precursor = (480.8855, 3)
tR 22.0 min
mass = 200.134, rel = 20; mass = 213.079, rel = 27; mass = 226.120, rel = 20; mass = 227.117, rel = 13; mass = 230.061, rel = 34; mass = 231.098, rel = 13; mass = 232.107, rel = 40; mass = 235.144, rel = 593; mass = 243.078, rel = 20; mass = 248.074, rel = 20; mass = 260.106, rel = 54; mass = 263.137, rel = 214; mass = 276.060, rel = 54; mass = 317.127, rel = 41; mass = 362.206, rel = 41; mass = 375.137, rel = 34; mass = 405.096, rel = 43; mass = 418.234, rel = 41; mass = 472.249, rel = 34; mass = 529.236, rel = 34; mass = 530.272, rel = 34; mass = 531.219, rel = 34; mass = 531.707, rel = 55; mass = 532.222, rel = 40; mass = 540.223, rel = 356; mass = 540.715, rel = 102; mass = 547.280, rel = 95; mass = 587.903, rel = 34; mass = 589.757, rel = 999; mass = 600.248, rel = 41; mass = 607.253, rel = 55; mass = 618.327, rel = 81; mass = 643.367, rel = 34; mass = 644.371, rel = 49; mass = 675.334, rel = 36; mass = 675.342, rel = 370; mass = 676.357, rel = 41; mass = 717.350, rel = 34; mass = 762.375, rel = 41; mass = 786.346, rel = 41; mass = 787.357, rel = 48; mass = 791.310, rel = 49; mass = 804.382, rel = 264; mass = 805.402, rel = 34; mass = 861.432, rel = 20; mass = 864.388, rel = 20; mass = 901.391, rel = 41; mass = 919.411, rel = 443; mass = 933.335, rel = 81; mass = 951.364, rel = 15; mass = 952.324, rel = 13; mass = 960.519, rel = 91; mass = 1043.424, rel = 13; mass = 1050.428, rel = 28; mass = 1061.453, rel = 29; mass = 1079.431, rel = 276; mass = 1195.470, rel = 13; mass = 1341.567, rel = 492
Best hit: VYVC(cam)DEGAERDK (0.99)
Modifications: carbamidomethylation on C4
Chemical formula: C59H93N17O23S
Monoisotopic mass: 1439.6351 Da
Precursor error: -0.3 ppm
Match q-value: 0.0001
Precursor neutral mass: 1439.635 Da
Order not fixed by the main ion series: R10-K12
Fragment matches: 235.144: a2+, 260.106: internal VC(cam), 263.137: b2+, 362.206: b3+, 418.234: y3+, 531.219: y9-H2O++, 531.707: y9-NH3++, 540.223: y9++, 547.280: y4+, 589.757: y10++, 618.327: y5+, 675.342: y6+, 787.357: y7-NH3+, 804.382: y7+, 901.391: y8-H2O+, 919.411: y8+, 1079.431: y9+, 1341.567: y11+

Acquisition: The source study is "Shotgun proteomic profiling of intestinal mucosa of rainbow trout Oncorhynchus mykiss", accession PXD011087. Source species: Oncorhynchus mykiss. Proteolytic enzyme: trypsin. Measured on TripleTOF 5600.